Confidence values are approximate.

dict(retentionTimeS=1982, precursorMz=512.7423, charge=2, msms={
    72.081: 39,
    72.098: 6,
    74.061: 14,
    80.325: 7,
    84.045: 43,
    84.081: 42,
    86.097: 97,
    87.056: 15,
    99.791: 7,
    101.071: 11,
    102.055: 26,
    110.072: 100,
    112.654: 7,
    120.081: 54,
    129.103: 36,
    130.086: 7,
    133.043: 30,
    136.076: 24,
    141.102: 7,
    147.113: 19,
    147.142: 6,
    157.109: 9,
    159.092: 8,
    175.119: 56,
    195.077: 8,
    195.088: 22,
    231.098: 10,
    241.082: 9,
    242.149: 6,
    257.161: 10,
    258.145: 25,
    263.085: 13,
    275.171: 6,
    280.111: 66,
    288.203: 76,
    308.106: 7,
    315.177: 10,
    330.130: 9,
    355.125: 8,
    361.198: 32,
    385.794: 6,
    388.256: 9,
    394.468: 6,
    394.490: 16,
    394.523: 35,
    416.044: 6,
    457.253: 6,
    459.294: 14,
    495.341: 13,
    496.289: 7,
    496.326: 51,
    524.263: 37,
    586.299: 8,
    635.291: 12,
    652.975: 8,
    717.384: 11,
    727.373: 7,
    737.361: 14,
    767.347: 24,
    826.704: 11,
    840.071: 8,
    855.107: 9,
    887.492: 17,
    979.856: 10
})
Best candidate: C[+57.0215]FEEALQK
Reliability: high, 98%
Close rivals: none
Formula: C44H69N11O15S
Error: +0.5 ppm
Explained intensity: 39%
Backbone bonds with an ion: 5 of 7
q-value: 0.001
Organism: Schistosoma mansoni
Precursor neutral mass: 1023.470 Da
Stretches of unproven order: C1-F2
Ions assigned: imm E-18 (84.045), imm K-17 (84.081), imm L/I (86.097), imm Q (101.071), imm E (102.055), imm F (120.081), y1-18 (129.103), y1-17 (130.086), a1 (133.043), y1 (147.113), y2-18 (257.161), y2-17 (258.145), y2 (275.171), a2 (280.111), b2 (308.106), internal-EEA (330.130), y3 (388.256), y4 (459.294), y6 (717.384)

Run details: Origin (species): Schistosoma mansoni. Sample conditions: material: esophageal fragment; time: adult, 45 days after mouse infection. The proteins were cleaved with trypsin.